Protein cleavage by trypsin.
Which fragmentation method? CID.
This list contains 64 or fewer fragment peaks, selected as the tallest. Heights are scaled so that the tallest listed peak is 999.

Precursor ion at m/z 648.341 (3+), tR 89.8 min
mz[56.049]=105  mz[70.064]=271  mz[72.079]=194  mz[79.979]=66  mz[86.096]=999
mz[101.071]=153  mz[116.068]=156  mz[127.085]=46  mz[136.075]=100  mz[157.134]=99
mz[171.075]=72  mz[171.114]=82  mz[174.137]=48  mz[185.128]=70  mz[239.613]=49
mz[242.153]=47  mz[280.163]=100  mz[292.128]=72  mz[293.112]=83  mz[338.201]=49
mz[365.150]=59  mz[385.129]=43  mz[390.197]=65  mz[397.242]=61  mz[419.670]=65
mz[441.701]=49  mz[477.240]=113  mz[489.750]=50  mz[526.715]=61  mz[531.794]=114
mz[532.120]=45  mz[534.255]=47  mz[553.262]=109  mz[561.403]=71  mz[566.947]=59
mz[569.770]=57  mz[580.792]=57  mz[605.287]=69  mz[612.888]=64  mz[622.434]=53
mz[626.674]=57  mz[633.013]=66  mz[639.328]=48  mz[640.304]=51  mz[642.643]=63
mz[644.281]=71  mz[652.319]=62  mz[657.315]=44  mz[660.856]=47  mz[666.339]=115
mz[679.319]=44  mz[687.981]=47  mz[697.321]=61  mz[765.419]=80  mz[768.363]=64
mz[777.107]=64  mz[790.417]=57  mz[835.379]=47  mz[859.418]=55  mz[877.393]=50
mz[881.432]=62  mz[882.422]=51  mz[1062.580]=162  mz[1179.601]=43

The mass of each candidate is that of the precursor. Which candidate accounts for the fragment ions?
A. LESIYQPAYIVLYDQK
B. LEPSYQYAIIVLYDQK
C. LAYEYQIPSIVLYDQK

Candidate C. Ion types: b and y; matched: 4 for A, 4 for B and 11 for C.

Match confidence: 99%
What each peak is: P immonium = 70.064; V immonium = 72.079; L/I immonium = 86.096; Q immonium = 101.071; Y immonium = 136.075; a2 = 157.134; b2 = 185.128; int YQ = 292.128; int YE = 293.112; y3 = 390.197; int PSIV = 397.242; b4 = 477.240; y9++ = 531.794; int EYQI = 534.255; y4 = 553.262; b5 = 640.304; y5 = 666.339; y6 = 765.419; b6 = 768.363; b7 = 881.432; y9 = 1062.580